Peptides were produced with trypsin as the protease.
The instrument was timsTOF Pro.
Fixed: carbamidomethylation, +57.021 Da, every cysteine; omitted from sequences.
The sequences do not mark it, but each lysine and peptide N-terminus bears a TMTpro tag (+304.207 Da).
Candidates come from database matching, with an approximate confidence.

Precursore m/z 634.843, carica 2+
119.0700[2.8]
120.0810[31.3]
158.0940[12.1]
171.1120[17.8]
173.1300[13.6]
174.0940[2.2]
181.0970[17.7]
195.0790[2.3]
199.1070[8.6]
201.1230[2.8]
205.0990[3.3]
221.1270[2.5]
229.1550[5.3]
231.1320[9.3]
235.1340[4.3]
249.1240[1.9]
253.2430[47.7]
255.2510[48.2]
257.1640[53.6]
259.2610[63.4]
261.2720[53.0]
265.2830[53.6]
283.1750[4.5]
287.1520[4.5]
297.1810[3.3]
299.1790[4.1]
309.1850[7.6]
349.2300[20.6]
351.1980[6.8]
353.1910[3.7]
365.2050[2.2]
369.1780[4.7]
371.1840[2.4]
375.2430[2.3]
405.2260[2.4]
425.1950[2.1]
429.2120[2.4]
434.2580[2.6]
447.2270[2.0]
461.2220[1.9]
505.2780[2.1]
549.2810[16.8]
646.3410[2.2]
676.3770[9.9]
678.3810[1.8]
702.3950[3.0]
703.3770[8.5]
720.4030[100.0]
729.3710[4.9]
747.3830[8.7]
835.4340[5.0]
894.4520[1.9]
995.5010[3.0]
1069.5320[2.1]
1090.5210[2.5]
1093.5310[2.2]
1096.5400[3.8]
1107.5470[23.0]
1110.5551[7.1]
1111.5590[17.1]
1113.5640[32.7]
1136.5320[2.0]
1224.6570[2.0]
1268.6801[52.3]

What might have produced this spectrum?
EDPTFTVR - 0.99

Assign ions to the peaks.
120.0810	immonium F
158.0940	y1-NH3
257.1640	y2-NH3
434.2580	b1
447.2270	internal-PTFT
505.2780	y4-NH3
549.2810	b2
646.3410	b3
702.3950	y6-H2O
703.3770	y6-NH3
720.4030	y6
729.3710	b4-H2O
747.3830	b4
835.4340	y7
894.4520	b5
995.5010	b6
1268.6801	prec

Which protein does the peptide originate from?
Elongation factor G, mitochondrial (Gfm1, G3I518), residues 476 to 483.

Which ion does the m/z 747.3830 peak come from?
m/z 747.3830 is identified as b4, representing the first 4 residues (EDPT), charge 1+.

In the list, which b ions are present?
b1, b2, b3, b4, b5 and b6.